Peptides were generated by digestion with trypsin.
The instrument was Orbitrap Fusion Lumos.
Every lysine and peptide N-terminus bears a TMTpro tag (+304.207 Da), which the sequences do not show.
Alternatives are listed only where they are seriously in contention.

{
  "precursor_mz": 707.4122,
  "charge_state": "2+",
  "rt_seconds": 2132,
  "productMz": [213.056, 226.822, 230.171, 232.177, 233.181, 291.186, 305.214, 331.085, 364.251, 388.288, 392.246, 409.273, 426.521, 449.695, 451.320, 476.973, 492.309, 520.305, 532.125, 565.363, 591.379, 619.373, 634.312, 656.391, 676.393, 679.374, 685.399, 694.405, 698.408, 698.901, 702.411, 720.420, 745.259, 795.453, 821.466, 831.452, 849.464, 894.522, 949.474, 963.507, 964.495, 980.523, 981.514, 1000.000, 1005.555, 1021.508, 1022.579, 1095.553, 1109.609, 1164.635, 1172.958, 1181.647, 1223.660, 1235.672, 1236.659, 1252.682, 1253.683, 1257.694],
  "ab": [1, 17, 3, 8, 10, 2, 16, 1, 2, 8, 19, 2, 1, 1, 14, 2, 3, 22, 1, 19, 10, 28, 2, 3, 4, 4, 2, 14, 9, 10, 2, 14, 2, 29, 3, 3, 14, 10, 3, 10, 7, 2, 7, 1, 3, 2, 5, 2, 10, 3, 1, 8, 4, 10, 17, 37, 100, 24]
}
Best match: SQVTENK
Conf.: confident, 99%
Modified residues: only the fixed ones
Explained intensity: 46%
Backbone bonds with an ion: 6 of 6
Precursor neutral mass: 1412.810 Da
Residues whose order the peaks leave open: none
Fragment matches:
- 305.214: tag ion
- 364.251: a1
- 392.246: b1
- 451.320: y1
- 492.309: a2
- 520.305: b2
- 565.363: y2
- 591.379: a3
- 619.373: b3
- 676.393: y3-H2O
- 694.405: y3
- 698.408: prec-H2O²⁺
- 698.901: prec-NH3²⁺
- 702.411: b4-H2O
- 720.420: b4
- 795.453: y4
- 821.466: a5
- 831.452: b5-H2O
- 849.464: b5
- 894.522: y5
- 963.507: b6
- 1005.555: y6-NH3
- 1022.579: y6